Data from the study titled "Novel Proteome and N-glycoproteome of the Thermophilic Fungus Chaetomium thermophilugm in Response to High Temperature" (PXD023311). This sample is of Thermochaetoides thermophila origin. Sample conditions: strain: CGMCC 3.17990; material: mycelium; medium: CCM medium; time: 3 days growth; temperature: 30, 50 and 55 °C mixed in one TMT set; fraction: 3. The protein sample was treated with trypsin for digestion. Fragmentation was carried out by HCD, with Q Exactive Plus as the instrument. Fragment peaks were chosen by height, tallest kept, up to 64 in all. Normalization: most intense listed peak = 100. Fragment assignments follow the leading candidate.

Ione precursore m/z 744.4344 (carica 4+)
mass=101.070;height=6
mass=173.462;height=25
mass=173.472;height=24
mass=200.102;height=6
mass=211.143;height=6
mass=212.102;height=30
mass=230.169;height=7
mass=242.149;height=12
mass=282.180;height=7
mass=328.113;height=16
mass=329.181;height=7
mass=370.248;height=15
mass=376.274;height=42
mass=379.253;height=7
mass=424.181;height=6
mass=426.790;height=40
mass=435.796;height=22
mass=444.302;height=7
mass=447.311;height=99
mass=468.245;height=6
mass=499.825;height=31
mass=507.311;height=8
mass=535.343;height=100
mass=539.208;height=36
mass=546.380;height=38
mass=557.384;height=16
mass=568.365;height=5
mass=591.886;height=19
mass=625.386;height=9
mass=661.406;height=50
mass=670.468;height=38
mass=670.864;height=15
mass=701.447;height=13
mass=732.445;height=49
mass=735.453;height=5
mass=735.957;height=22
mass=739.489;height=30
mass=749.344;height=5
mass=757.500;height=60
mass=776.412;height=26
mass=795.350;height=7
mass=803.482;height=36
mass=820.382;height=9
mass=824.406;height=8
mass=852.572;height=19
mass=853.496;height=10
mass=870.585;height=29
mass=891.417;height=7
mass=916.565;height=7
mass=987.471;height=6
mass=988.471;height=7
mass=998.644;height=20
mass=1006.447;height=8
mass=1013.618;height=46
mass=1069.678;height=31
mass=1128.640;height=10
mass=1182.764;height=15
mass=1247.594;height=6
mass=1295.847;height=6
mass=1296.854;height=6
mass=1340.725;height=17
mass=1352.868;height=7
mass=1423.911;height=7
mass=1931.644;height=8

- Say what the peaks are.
  447.311: y2+, 757.500: b5+, 661.406: y4+, 732.445: y5+, 1013.618: y8+, 376.274: y1+, 546.380: y3+, 670.468: b4+, 803.482: y6+, 539.208: internal-PNPDD, 1069.678: b8+, 212.102: internal-PN, 739.489: b5-H2O+, 870.585: b6+, 776.412: y13++, 998.644: b7+, 852.572: b6-H2O+, 1340.725: y11+, 557.384: b3+, 328.113: internal-PDD, 1182.764: b9+, 670.864: y11++, 242.149: internal-IQ, 1128.640: y9+, 507.311: y8++, 329.181: internal-SIQ, 1352.868: b11+, 916.565: y7+, 282.180: internal-PLA, 1423.911: b12+, 444.302: b2+, 230.169: tag ion, 200.102: internal-QA, 468.245: internal-PLAAD, 101.070: imm(Q), 424.181: internal-PNPD, 1296.854: b10+ 13C, 211.143: internal-PL, 1295.847: b10+

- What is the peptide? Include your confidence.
  [TMT6plex]-TILLSIQALLGAPNPDDPLAADVAK[TMT6plex]
Match confidence: 99%

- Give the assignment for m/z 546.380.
  The identity of the m/z 546.380 peak is y3+: the last 3 residues (VAK), charge 1+.

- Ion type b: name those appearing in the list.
  b2, b3, b4, b5, b6, b7, b8, b9, b10, b11 and b12.

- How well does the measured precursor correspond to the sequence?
  Expected m/z 744.4362; deviation -2.4 ppm.